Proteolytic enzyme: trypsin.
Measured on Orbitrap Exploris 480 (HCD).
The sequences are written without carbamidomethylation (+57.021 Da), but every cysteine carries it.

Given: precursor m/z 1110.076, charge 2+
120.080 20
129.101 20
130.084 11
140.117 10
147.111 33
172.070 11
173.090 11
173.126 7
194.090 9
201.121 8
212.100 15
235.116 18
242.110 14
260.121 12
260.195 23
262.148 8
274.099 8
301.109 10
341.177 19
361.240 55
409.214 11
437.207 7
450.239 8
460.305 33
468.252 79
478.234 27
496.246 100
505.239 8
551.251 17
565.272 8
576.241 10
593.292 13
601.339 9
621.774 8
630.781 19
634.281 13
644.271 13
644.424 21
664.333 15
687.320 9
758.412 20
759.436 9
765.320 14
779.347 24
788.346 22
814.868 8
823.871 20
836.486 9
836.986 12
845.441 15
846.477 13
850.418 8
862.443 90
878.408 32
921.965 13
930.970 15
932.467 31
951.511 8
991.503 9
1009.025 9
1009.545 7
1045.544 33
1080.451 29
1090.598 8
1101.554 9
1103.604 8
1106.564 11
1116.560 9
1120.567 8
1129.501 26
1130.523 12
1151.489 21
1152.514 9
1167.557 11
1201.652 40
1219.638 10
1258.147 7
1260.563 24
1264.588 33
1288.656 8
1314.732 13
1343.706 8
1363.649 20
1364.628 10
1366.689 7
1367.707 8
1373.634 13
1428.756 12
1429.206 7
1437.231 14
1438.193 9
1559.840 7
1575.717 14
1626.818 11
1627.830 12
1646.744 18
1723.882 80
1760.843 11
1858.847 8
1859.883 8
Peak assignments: imm. F (120.080) | y1-H2O (129.101) | y1-NH3 (130.084) | y1 (147.111) | b2 (173.090) | int. IS-CO (173.126) | int. IS (201.121) | int. HP (235.116) | b3-H2O (242.110) | b3 (260.121) | y2 (260.195) | int. SDA (274.099) | b4-H2O (341.177) | y3 (361.240) | y4 (460.305) | a5 (468.252) | b5-H2O (478.234) | b5 (496.246) | int. PPYF (505.239) | b10++ (565.272) | b6 (593.292) | b11-H2O++ (621.774) | b11++ (630.781) | int. PPYFE (634.281) | y6 (644.424) | b12++ (687.320) | int. PPYFEM (765.320) | b14-H2O++ (779.347) | b14++ (788.346) | b15-H2O++ (814.868) | b15++ (823.871) | y8 (846.477) | y15++ (862.443) | y16-H2O++ (921.965) | y16++ (930.970) | y10 (1090.598) | precursor-NH3++ (1101.554) | b10 (1129.501) | y11-H2O (1201.652) | y11 (1219.638) | b11 (1260.563) | y12 (1366.689) | b12 (1373.634) | b14 (1575.717) | y14 (1626.818) | y14 isotope (1627.830) | b15 (1646.744) | y15 (1723.882) | b17 (1858.847)
Interpretation: TASVHPPYFEMISDAIVTLK (99%)
Formula: C102H159N23O30S
Calculated mass: 2218.1344 Da
Bonds covered: 16 of 19
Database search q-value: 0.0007
Residues the ladder does not order: T1-A2, P7-Y8, S13-D14